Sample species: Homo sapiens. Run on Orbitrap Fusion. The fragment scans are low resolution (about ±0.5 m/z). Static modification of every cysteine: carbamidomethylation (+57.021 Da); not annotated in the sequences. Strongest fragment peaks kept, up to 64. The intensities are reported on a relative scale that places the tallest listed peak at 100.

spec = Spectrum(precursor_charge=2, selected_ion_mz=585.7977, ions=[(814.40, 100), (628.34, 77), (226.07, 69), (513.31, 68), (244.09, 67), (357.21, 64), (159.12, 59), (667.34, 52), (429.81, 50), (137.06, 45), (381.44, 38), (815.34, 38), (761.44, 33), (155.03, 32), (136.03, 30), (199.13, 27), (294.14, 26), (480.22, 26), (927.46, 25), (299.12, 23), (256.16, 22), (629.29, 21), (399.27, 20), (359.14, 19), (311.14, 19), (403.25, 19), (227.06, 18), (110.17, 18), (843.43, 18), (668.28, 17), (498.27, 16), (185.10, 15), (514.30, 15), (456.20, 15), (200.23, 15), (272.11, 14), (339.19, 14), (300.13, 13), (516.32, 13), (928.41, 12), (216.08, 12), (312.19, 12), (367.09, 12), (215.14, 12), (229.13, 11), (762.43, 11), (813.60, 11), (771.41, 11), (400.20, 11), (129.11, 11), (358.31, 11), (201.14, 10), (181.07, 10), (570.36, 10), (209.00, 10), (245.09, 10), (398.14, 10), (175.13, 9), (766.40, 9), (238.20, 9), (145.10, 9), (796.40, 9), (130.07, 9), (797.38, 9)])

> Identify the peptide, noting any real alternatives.
ENIWDGVTTK[Label:13C(6)15N(2)] (confidence 99%)

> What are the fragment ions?
m/z 137.06: y1-H2O+
m/z 155.03: y1+
m/z 159.12: immonium W
m/z 216.08: a2+
m/z 226.07: b2-H2O+
m/z 238.20: y2-H2O+
m/z 244.09: b2+
m/z 256.16: y2+
m/z 339.19: b3-H2O+ or y3-H2O+
m/z 357.21: y3+ or b3+
m/z 456.20: y4+
m/z 513.31: y5+
m/z 514.30: y5+ M+1
m/z 628.34: y6+
m/z 629.29: y6+ M+1
m/z 796.40: b7-H2O+ or y7-H2O+
m/z 814.40: y7+
m/z 815.34: y7+ M+1
m/z 927.46: y8+
m/z 928.41: y8+ M+1

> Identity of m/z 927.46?
You are looking at y8+ at m/z 927.46, which corresponds to the last 8 residues (IWDGVTTK), charge 1+.

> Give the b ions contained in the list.
b2.

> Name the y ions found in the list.
y1, y2, y4, y5, y6, y7 and y8.

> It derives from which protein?
Protein kinase C beta type (PRKCB, P05771), residues 490 to 499.